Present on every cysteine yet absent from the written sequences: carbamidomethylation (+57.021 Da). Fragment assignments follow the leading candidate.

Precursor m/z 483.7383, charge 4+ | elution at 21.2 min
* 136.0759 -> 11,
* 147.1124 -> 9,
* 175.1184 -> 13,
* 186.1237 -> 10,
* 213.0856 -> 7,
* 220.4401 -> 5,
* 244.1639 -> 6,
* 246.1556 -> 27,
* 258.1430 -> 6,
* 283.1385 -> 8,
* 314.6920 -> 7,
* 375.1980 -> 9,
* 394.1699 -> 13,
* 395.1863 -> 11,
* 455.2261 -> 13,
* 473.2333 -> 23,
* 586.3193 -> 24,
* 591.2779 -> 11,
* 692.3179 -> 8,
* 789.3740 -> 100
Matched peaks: y1 = 175.1184, int GK = 186.1237, y2 = 246.1556, y3 = 375.1980, y7(2+) = 395.1863, b5-H2O = 455.2261, b5 = 473.2333, b6 = 586.3193, y5 = 591.2779, y6 = 692.3179, y7 = 789.3740
Top hit: KADGTLEENGKPTSEEAR
Match confidence: probable, 90%
Next best: -
PTMs: none | Error: +0.5 ppm | Bond coverage: 8 of 17 | Protein's organism: Phaeocystis antarctica | Stretches of unproven order: K1-T5, E7-K11, S14-E15

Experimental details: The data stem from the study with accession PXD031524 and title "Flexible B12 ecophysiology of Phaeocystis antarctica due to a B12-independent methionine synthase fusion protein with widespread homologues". The sample was obtained from Phaeocystis antarctica. Digestion protease: trypsin. The peptides were measured on Q Exactive.